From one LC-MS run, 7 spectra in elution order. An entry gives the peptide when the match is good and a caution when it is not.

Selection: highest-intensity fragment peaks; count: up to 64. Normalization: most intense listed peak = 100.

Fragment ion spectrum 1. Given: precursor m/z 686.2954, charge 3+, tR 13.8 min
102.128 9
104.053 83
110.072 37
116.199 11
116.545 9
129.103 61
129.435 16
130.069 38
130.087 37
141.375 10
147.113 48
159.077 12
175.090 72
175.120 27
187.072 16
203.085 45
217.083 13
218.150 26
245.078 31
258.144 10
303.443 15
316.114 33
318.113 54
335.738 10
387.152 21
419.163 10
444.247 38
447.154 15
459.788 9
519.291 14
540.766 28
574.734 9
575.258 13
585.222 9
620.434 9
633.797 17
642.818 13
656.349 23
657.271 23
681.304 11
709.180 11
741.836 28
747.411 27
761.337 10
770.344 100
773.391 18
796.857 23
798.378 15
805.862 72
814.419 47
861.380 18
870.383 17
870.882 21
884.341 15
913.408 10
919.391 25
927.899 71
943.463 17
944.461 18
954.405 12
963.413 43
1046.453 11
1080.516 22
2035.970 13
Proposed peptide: MADEAGSEADHEGTHS(fo)TKR [uncertain]; alternatively MADEAGSEADHEGTHSTK(fo)R [outside chance]; alternatively MADEAGSEADHEGTHST(fo)KR [outside chance]
Ions assigned, assuming the first:
102.128 9 ?
104.053 83 immonium M
110.072 37 immonium H
116.199 11 ?
116.545 9 ?
129.103 61 ?
129.435 16 ?
130.069 38 ?
130.087 37 ?
141.375 10 ?
147.113 48 ?
159.077 12 internal GT
175.090 72 a2
175.120 27 y1
187.072 16 internal AD
203.085 45 b2
217.083 13 internal SE
218.150 26 ?
245.078 31 internal DE
258.144 10 ?
303.443 15 ?
316.114 33 internal ADE
318.113 54 b3
335.738 10 ?
387.152 21 internal ADEA
419.163 10 a4
444.247 38 ?
447.154 15 b4
459.788 9 ?
519.291 14 y4
540.766 28 y9^2
574.734 9 ?
575.258 13 ?
585.222 9 ?
620.434 9 ?
633.797 17 y11^2
642.818 13 ?
656.349 23 y5
657.271 23 ?
681.304 11 ?
709.180 11 ?
741.836 28 y13^2
747.411 27 ?
761.337 10 y14-18^2
770.344 100 y14^2
773.391 18 ?
796.857 23 y15-18^2
798.378 15 ?
805.862 72 y15^2
814.419 47 y7
861.380 18 y16-18^2
870.383 17 y16^2
870.882 21 y16^2 13C
884.341 15 ?
913.408 10 ?
919.391 25 y17-17^2
927.899 71 y17^2
943.463 17 y8
944.461 18 y8 13C
954.405 12 y18-18^2
963.413 43 y18^2
1046.453 11 ?
1080.516 22 y9
2035.970 13 ?

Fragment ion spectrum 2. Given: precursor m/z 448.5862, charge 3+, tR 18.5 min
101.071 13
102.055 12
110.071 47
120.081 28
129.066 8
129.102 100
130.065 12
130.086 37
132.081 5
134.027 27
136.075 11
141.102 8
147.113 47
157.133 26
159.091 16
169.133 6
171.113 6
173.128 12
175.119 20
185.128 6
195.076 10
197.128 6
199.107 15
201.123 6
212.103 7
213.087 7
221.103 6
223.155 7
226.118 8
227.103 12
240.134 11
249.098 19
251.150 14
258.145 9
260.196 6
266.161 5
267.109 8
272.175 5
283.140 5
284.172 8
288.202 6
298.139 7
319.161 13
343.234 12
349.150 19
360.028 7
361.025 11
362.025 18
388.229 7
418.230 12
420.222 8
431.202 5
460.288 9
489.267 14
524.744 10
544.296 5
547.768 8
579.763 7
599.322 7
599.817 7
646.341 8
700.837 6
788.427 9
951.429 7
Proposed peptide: KQWINK(cam)AVGDK [favoured]
Ions assigned:
101.071 13 immonium Q
102.055 12 ?
110.071 47 ?
120.081 28 b2-18^2
129.066 8 ?
129.102 100 y1-18
130.065 12 ?
130.086 37 y1-17
132.081 5 ?
134.027 27 ?
136.075 11 ?
141.102 8 ?
147.113 47 y1
157.133 26 ?
159.091 16 immonium W
169.133 6 ?
171.113 6 ?
173.128 12 ?
175.119 20 ?
185.128 6 ?
195.076 10 ?
197.128 6 ?
199.107 15 ?
201.123 6 ?
212.103 7 ?
213.087 7 ?
221.103 6 ?
223.155 7 ?
226.118 8 ?
227.103 12 ?
240.134 11 b2-17
249.098 19 ?
251.150 14 ?
258.145 9 ?
260.196 6 ?
266.161 5 ?
267.109 8 ?
272.175 5 ?
283.140 5 ?
284.172 8 ?
288.202 6 ?
298.139 7 ?
319.161 13 y3
343.234 12 ?
349.150 19 ?
360.028 7 ?
361.025 11 ?
362.025 18 ?
388.229 7 ?
418.230 12 y4
420.222 8 ?
431.202 5 ?
460.288 9 ?
489.267 14 y5
524.744 10 ?
544.296 5 y9^2
547.768 8 ?
579.763 7 ?
599.322 7 b10^2
599.817 7 y10-17^2
646.341 8 ?
700.837 6 ?
788.427 9 y7
951.429 7 ?

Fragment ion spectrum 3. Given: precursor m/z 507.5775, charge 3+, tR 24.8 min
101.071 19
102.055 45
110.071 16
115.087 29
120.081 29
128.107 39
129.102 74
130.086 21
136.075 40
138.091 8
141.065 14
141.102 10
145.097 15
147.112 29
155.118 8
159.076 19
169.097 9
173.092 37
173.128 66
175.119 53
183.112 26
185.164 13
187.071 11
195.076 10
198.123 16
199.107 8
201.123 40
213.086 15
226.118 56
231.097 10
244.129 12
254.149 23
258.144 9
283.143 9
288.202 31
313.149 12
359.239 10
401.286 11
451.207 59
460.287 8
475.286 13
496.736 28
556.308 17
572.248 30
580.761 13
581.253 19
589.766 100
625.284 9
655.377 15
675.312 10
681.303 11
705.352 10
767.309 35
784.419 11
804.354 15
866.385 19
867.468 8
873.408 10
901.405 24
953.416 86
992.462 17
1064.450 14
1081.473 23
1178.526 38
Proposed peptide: VTAAPQSVC(gsh)ALR [probable]
Ions assigned:
101.071 19 immonium Q
102.055 45 ?
110.071 16 ?
115.087 29 ?
120.081 29 ?
128.107 39 ?
129.102 74 ?
130.086 21 ?
136.075 40 ?
138.091 8 ?
141.065 14 ?
141.102 10 ?
145.097 15 ?
147.112 29 ?
155.118 8 ?
159.076 19 ?
169.097 9 ?
173.092 37 ?
173.128 66 a2
175.119 53 y1
183.112 26 b2-18
185.164 13 ?
187.071 11 ?
195.076 10 ?
198.123 16 ?
199.107 8 ?
201.123 40 b2
213.086 15 ?
226.118 56 internal TAA-18
231.097 10 ?
244.129 12 internal TAA
254.149 23 b3-18
258.144 9 ?
283.143 9 ?
288.202 31 y2
313.149 12 internal PQS
359.239 10 y3
401.286 11 ?
451.207 59 ?
460.287 8 ?
475.286 13 ?
496.736 28 ?
556.308 17 ?
572.248 30 ?
580.761 13 y8-18^2
581.253 19 y8-17^2
589.766 100 y8^2
625.284 9 y9^2
655.377 15 ?
675.312 10 ?
681.303 11 ?
705.352 10 ?
767.309 35 y4
784.419 11 ?
804.354 15 ?
866.385 19 y5
867.468 8 ?
873.408 10 ?
901.405 24 ?
953.416 86 y6
992.462 17 ?
1064.450 14 y7-17
1081.473 23 y7
1178.526 38 y8

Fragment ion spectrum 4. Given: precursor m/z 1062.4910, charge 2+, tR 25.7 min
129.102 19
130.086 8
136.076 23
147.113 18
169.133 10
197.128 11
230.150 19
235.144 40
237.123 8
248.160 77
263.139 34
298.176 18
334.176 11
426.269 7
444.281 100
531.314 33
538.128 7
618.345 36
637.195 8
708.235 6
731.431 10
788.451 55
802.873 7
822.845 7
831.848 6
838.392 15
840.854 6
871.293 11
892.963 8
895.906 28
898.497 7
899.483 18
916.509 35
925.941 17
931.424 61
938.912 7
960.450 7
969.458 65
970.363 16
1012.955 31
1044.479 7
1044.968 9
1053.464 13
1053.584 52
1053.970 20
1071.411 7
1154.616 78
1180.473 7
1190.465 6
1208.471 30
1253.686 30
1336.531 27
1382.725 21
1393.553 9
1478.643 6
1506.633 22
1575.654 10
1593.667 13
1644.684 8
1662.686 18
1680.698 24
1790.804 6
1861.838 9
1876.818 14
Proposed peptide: VYAC(gsh)EVTHQGLSSPVTK [probable]
Ions assigned:
129.102 19 y1-18
130.086 8 y1-17
136.076 23 immonium Y
147.113 18 y1
169.133 10 internal PV-28
197.128 11 internal PV
230.150 19 y2-18
235.144 40 a2
237.123 8 ?
248.160 77 y2
263.139 34 b2
298.176 18 internal PVT
334.176 11 b3
426.269 7 y4-18
444.281 100 y4
531.314 33 y5
538.128 7 internal C(gsh)E
618.345 36 y6
637.195 8 internal C(gsh)EV
708.235 6 internal AC(gsh)EV
731.431 10 y7
788.451 55 y8
802.873 7 ?
822.845 7 ?
831.848 6 b13-18^2
838.392 15 ?
840.854 6 b13^2
871.293 11 b5
892.963 8 ?
895.906 28 y14^2
898.497 7 y9-18
899.483 18 y9-17
916.509 35 y9
925.941 17 ?
931.424 61 y15^2
938.912 7 b15^2
960.450 7 ?
969.458 65 ?
970.363 16 b6
1012.955 31 y16^2
1044.479 7 ?
1044.968 9 ?
1053.464 13 ?
1053.584 52 ?
1053.970 20 p-17^2
1071.411 7 b7
1154.616 78 y11
1180.473 7 a8
1190.465 6 b8-18
1208.471 30 b8
1253.686 30 y12
1336.531 27 b9
1382.725 21 y13
1393.553 9 b10
1478.643 6 a11
1506.633 22 b11
1575.654 10 b12-18
1593.667 13 b12
1644.684 8 ?
1662.686 18 b13-18
1680.698 24 b13
1790.804 6 y14
1861.838 9 y15
1876.818 14 b15

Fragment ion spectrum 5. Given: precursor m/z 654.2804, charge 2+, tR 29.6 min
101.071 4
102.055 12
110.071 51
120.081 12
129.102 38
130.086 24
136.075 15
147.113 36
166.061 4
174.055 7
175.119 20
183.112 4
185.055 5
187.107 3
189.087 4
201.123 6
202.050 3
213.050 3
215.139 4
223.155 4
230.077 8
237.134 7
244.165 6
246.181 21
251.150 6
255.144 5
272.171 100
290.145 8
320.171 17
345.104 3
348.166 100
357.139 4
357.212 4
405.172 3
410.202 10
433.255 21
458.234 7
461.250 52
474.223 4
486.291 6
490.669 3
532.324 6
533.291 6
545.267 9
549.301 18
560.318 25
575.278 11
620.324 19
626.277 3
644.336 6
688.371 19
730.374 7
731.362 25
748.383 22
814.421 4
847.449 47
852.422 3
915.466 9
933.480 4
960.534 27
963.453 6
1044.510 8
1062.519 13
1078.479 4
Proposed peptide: DNDGW(diox)LTSDPR [probable]
Ions assigned:
101.071 4 ?
102.055 12 ?
110.071 51 ?
120.081 12 ?
129.102 38 ?
130.086 24 ?
136.075 15 ?
147.113 36 ?
166.061 4 ?
174.055 7 ?
175.119 20 y1
183.112 4 ?
185.055 5 ?
187.107 3 ?
189.087 4 ?
201.123 6 ?
202.050 3 ?
213.050 3 b2-17
215.139 4 ?
223.155 4 ?
230.077 8 b2
237.134 7 ?
244.165 6 ?
246.181 21 ?
251.150 6 ?
255.144 5 y2-17
272.171 100 y2
290.145 8 ?
320.171 17 ?
345.104 3 b3
348.166 100 ?
357.139 4 ?
357.212 4 ?
405.172 3 ?
410.202 10 ?
433.255 21 ?
458.234 7 ?
461.250 52 ?
474.223 4 ?
486.291 6 ?
490.669 3 ?
532.324 6 ?
533.291 6 ?
545.267 9 ?
549.301 18 ?
560.318 25 ?
575.278 11 y5
620.324 19 ?
626.277 3 ?
644.336 6 ?
688.371 19 ?
730.374 7 ?
731.362 25 ?
748.383 22 ?
814.421 4 ?
847.449 47 ?
852.422 3 ?
915.466 9 ?
933.480 4 ?
960.534 27 ?
963.453 6 y8
1044.510 8 ?
1062.519 13 ?
1078.479 4 y9

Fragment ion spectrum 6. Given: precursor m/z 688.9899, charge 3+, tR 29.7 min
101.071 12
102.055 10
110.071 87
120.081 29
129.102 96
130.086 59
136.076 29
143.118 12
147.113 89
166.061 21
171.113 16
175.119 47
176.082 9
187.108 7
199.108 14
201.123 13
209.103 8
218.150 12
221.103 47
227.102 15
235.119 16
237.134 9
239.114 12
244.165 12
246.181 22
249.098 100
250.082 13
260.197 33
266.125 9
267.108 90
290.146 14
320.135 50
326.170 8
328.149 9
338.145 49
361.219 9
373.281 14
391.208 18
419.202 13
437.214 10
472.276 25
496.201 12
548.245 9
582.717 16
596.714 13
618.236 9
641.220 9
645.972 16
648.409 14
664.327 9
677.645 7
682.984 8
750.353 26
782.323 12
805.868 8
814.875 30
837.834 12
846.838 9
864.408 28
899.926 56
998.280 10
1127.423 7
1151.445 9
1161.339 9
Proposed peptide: EHAVEGDC(triox)DFQLLKLDGK [outside chance]
Ions assigned:
101.071 12 immonium Q
102.055 10 a1
110.071 87 immonium H
120.081 29 immonium F
129.102 96 y1-18
130.086 59 y1-17
136.076 29 ?
143.118 12 internal AV-28
147.113 89 y1
166.061 21 ?
171.113 16 internal AV
175.119 47 ?
176.082 9 ?
187.108 7 y2-17
199.108 14 ?
201.123 13 ?
209.103 8 internal HA
218.150 12 ?
221.103 47 ?
227.102 15 ?
235.119 16 ?
237.134 9 ?
239.114 12 a2
244.165 12 ?
246.181 22 ?
249.098 100 b2-18
250.082 13 ?
260.197 33 ?
266.125 9 ?
267.108 90 b2
290.146 14 ?
320.135 50 b3-18
326.170 8 ?
328.149 9 ?
338.145 49 b3
361.219 9 ?
373.281 14 ?
391.208 18 ?
419.202 13 b4-18
437.214 10 b4
472.276 25 ?
496.201 12 ?
548.245 9 b5-18
582.717 16 ?
596.714 13 ?
618.236 9 ?
641.220 9 ?
645.972 16 y17^3
648.409 14 ?
664.327 9 y11^2
677.645 7 ?
682.984 8 p-18^3
750.353 26 y13^2
782.323 12 ?
805.868 8 y14-18^2
814.875 30 y14^2
837.834 12 ?
846.838 9 ?
864.408 28 y15^2
899.926 56 y16^2
998.280 10 ?
1127.423 7 ?
1151.445 9 ?
1161.339 9 ?

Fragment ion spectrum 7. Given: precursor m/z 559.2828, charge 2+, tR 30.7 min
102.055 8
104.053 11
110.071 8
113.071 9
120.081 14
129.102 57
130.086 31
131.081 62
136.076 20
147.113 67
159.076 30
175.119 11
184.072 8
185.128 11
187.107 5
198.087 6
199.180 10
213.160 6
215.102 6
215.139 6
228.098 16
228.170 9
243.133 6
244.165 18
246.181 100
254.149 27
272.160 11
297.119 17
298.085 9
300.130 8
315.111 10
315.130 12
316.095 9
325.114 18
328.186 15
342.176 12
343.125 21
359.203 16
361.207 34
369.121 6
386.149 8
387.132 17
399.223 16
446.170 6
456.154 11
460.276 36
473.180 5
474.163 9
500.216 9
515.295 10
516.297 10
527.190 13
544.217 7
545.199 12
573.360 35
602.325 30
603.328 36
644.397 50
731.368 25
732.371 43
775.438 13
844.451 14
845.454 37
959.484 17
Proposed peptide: SASN(-nh3)MAIVDVK [favoured]
Ions assigned:
102.055 8 ?
104.053 11 immonium M
110.071 8 ?
113.071 9 ?
120.081 14 ?
129.102 57 y1-18
130.086 31 y1-17
131.081 62 a2
136.076 20 ?
147.113 67 y1
159.076 30 b2
175.119 11 ?
184.072 8 ?
185.128 11 internal AI
187.107 5 internal VD-28
198.087 6 ?
199.180 10 ?
213.160 6 internal IV
215.102 6 internal VD
215.139 6 ?
228.098 16 b3-18
228.170 9 y2-18
243.133 6 ?
244.165 18 ?
246.181 100 y2
254.149 27 ?
272.160 11 ?
297.119 17 ?
298.085 9 internal SN(-nh3)M-18
300.130 8 ?
315.111 10 ?
315.130 12 a4
316.095 9 internal SN(-nh3)M
325.114 18 b4-18
328.186 15 internal IVD
342.176 12 ?
343.125 21 b4
359.203 16 ?
361.207 34 y3
369.121 6 ?
386.149 8 ?
387.132 17 internal ASN(-nh3)M
399.223 16 internal AIVD
446.170 6 a5
456.154 11 b5-18
460.276 36 y4
473.180 5 ?
474.163 9 b5
500.216 9 ?
515.295 10 ?
516.297 10 ?
527.190 13 b6-18
544.217 7 ?
545.199 12 b6
573.360 35 y5
602.325 30 ?
603.328 36 ?
644.397 50 y6
731.368 25 ?
732.371 43 ?
775.438 13 y7
844.451 14 ?
845.454 37 ?
959.484 17 y9

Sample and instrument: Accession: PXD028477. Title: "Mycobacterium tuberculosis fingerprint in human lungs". The study's record names Homo sapiens and Mycobacterium tuberculosis H37Rv. Sample conditions: material: exhaled breath condensate; extract: total protein, trypsin digest. Protein cleavage by trypsin. Tandem mass spectra were obtained on Q Exactive HF-X.